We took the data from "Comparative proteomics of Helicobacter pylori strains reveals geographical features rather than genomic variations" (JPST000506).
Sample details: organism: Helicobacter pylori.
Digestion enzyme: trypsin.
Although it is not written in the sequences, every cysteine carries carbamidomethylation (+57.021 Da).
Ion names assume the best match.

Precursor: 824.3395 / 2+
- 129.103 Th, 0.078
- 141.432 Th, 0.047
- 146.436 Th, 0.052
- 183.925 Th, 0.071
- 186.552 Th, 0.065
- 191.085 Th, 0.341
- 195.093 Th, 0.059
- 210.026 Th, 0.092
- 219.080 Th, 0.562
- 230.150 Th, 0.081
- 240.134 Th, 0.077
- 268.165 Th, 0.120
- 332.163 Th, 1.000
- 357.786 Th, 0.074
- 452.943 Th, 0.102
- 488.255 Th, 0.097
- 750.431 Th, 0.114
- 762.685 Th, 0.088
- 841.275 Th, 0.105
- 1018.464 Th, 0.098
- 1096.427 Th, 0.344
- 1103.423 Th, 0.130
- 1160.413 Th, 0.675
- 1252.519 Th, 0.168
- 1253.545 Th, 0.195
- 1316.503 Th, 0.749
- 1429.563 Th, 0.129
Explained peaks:
  1103.423 y8+
  1160.413 y9+ +G
  1316.503 y11+ +GV
  219.080 b2+ +M(+15.99)A
  332.163 b3+ +I
  488.255 b5+ +GV
  129.103 y1-H2O+
  230.150 y2-CH4SO+
  1096.427 y9-CH4SO+
  1252.519 y11-CH4SO+
  268.165 b3-CH4SO+
  191.085 a2+
Proposed peptide: M(+15.99)AIGVGDEECEFM(+15.99)K (90%)
Molecular formula: C67H106N16O26S3
Mass error: +1.1 ppm
Matched intensity: 76%
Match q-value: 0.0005
Protein: Malate:quinone oxidoreductase (mqo, O24913)
Position in protein: 99-112
Observed mass: 1646.664 Da